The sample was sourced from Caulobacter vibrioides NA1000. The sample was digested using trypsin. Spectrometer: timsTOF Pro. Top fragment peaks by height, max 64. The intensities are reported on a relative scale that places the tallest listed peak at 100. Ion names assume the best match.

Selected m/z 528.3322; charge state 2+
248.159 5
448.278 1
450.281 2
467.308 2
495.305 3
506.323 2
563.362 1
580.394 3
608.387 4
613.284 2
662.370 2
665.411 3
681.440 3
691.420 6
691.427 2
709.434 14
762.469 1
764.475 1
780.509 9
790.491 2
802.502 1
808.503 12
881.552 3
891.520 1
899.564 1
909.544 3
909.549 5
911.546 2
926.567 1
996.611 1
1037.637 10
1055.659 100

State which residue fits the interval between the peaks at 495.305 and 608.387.
The residue mass of leucine or isoleucine (L/I) is 113.084, which matches the gap of 113.082.

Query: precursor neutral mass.
It comes to 1054.650 Da, via (m/z − 1.00728) × 2.

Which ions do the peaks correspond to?
* 248.159 = y2 +TK
* 448.278 = y4 +TV
* 802.502 = y8
* 450.281 = y9^2 +P
* 495.305 = b5
* 608.387 = b6 +L
* 709.434 = b7 +T
* 808.503 = b8 +V
* 909.549 = b9 +T
* 881.552 = y9-18
* 691.427 = b7-18
* 790.491 = b8-18
* 467.308 = a5
* 580.394 = a6
* 681.440 = a7
* 780.509 = a8
* 1055.659 = precursor

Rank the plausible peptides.
RPLGALTVTK, secure, 99%

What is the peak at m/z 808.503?
The peak at m/z 808.503 is assigned to b8, which represents the first 8 residues (RPLGALTV), charge 1+.